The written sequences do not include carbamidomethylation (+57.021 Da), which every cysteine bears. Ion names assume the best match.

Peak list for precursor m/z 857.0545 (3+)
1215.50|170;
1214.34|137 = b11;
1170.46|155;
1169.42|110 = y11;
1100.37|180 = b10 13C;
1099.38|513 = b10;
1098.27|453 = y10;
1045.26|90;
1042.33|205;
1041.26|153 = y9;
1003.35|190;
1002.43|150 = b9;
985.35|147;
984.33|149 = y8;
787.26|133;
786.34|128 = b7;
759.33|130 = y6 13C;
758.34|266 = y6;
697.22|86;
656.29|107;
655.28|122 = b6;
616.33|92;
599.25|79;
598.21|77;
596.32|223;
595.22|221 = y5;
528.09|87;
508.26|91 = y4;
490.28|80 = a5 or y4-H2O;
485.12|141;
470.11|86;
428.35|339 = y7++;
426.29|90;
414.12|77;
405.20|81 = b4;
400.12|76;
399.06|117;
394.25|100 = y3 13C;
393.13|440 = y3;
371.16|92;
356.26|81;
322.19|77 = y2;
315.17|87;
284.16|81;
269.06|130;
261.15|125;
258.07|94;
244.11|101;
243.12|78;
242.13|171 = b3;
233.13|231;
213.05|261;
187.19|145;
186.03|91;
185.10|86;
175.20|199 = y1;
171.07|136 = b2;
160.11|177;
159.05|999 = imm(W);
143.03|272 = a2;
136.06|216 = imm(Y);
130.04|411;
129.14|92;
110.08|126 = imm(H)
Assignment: GIAYLHMSEPDWAGGEPYSDAFR
ID confidence: firm, 99%
Formula: C116H161N29O36S
Theoretical neutral mass: 2568.1380 Da
Error: +1.4 ppm
Matched intensity: 56%
Bonds covered: 19 of 22
Neutral mass: 2568.142 Da
Residues the ladder does not order: G1-I2, L5-H6, S8-E9

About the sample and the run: Sample origin: Salmonella phage SPN3US. Experimental condition: material: cells; medium: M9CA medium with glucose. Protease: trypsin. Instrument = Orbitrap Fusion Lumos. Low-resolution MS/MS; allow 0.5 m/z on fragment masses.